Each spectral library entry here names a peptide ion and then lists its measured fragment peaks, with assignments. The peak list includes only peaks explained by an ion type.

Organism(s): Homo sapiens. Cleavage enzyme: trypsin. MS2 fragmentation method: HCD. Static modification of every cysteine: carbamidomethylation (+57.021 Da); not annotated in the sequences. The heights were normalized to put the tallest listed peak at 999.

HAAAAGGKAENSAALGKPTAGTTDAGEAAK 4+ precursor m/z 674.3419
129.102,999 y1-H2O+
209.103,615 b2+
1189.564,487 y13+
181.108,240 a2+
147.113,211 y1+
991.470,209 y11+
920.438,191 y10+
536.259,171 b7+
262.129,153 b3-H2O+
546.288,147 y6+
280.140,127 b3+
595.290,126 y13++
604.295,126 b14++
289.187,122 y3+
479.237,107 b6+
299.208,98 LGK internal
422.215,96 b5+
1092.526,96 y12+
351.177,95 b4+
218.149,88 y2+
432.718,81 b10++
130.086,80 y1-NH3+
230.113,73 SAA internal
Match probability: 99%